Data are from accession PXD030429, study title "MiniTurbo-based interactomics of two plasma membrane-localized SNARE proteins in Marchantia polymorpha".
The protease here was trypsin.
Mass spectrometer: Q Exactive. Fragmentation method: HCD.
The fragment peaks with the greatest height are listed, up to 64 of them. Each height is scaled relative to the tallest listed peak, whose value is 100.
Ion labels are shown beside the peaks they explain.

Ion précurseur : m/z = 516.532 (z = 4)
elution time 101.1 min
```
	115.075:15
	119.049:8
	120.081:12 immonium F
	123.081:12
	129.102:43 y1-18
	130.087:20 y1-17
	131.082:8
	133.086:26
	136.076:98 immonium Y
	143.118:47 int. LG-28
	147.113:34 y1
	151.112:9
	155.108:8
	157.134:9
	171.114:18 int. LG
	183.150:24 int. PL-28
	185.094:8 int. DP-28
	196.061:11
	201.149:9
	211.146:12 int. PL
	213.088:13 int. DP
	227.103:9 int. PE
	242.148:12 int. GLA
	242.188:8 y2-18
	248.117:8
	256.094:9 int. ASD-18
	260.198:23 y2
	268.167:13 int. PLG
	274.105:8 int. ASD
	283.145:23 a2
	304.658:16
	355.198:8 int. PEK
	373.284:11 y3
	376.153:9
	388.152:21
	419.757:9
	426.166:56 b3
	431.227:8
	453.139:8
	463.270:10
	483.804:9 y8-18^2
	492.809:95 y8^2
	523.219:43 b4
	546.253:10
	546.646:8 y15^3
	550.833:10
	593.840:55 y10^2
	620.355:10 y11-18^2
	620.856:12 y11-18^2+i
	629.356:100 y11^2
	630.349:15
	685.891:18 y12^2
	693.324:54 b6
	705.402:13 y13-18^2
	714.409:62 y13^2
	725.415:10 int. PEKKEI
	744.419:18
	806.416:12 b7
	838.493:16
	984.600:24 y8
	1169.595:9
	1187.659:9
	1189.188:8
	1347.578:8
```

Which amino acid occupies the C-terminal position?
Lysine, written K.

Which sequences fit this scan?
- YFDPLGLASDPEKKEILK: 0.99

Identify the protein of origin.
Chlorophyll a-b binding protein, chloroplastic (AXG93_2284s1010, A0A176VRB8), residues 240 to 257.

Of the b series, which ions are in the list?
b3, b4, b6 and b7.

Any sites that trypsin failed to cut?
The chain stayed uncut after K13 and K14, which makes 2.

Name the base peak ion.
You are looking at y11^2 at m/z 629.356, which corresponds to the last 11 residues (ASDPEKKEILK), charge 2+.